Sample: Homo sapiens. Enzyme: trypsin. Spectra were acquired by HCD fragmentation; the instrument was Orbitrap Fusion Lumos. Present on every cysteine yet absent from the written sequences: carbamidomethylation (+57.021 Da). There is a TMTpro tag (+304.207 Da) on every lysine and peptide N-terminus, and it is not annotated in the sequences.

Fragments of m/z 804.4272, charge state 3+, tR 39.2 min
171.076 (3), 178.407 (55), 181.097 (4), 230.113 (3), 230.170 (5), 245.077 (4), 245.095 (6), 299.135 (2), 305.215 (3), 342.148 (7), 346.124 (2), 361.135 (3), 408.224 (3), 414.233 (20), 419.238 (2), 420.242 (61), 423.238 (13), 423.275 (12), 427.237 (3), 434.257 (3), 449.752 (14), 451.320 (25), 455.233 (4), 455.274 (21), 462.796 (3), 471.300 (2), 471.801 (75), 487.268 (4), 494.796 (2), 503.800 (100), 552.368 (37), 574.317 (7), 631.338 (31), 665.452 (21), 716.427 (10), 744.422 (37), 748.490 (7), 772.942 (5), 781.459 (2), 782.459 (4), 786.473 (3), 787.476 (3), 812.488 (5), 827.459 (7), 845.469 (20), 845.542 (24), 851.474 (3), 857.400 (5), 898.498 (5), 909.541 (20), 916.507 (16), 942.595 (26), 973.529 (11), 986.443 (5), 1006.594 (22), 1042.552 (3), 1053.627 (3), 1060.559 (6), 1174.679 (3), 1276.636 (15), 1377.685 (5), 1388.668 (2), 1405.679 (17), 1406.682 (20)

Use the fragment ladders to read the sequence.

The precursor m/z of 804.4272 at charge 3+ translates to a neutral mass of 2410.260 Da.

Reading from the C-terminal end, the y series starts at water plus a proton (19.018):
y1 451.320: +432.302 = K(+304.21)
y2 552.368: +101.048 = T
y3 665.452: +113.084 = L/I
y4 812.488: +147.036 = M(+15.99)
y5 909.541: +97.053 = P
y6 1006.594: +97.053 = P
Whole peptide (MH+) minus the last y ion: 1404.67 = an unassigned stretch

b series read N-terminus first; origin at a proton (1.007):
b1 420.242: +419.235 = D with the terminal +304.21
b3 574.317: +154.075 = perhaps G + P (order unknown)
b4 631.338: +57.021 = G
b5 744.422: +113.084 = L/I
b6 845.469: +101.047 = T
b7 916.507: +71.038 = A
b8 973.529: +57.022 = G
b9 1060.559: +87.030 = S
b11 1276.636: +216.077 = perhaps D + T, or E + S (order unknown)
b12 1405.679: +129.043 = E

Putting the steps together: D{154.075}GLTAGS{216.077}EPPM[+15.9949]LTK. This is not a full sequence. Each L may be isoleucine.

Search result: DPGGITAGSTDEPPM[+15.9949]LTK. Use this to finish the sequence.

154.075 Da is PG, whose residues add up to 154.074.
216.077 Da is TD, whose residues add up to 216.075.
Total: 2410.255 Da calculated, 2410.260 Da from the precursor.

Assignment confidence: 0.99
Annotation: 230.113: int(TAG), 245.077: int(DE), 245.095: int(PM[+15.9949]), 305.215: tag ion, 342.148: int(PPM[+15.9949]), 346.124: int(TDE), 361.135: int(GSTD), 420.242: b1, 423.275: y5-CH4SO^2, 451.320: y1, 455.233: int(PPM[+15.9949]L), 455.274: y5^2, 471.801: y6-CH4SO^2, 494.796: y6-H2O^2, 503.800: y6^2, 552.368: y2, 574.317: b3, 631.338: b4, 665.452: y3, 716.427: a5, 744.422: b5, 748.490: y4-CH4SO, 812.488: y4, 827.459: b6-H2O, 845.469: b6, 845.542: y5-CH4SO, 898.498: b7-H2O, 909.541: y5, 916.507: b7, 942.595: y6-CH4SO, 973.529: b8, 1006.594: y6, 1042.552: b9-H2O, 1060.559: b9, 1276.636: b11, 1377.685: a12, 1405.679: b12, 1406.682: b12 13C